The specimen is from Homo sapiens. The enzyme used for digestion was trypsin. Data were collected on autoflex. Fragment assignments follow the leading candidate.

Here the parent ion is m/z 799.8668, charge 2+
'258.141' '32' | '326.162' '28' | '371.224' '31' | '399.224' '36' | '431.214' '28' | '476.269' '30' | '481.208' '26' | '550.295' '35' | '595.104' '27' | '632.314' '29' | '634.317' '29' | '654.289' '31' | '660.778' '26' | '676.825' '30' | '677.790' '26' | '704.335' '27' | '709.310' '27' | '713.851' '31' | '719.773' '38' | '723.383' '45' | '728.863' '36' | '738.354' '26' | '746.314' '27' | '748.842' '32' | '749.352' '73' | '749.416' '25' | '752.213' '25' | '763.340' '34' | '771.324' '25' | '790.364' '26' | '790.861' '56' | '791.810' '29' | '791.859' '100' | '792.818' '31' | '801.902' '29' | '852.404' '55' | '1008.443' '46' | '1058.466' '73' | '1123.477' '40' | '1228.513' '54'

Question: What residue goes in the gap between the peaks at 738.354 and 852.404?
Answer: Gap 114.050: asparagine (N), residue mass 114.043.

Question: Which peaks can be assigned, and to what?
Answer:
476.269,y4
738.354,y6
852.404,y7
1228.513,y10
258.141,b2
371.224,b3
632.314,b5
1008.443,b8
1123.477,b9
790.861,precursor-H2O 2+

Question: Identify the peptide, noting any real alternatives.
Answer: {"KEITC(cam)DNFDETVK": "99%"}

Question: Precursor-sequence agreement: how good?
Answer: We calculate m/z 799.8720, so the error is -6.5 ppm.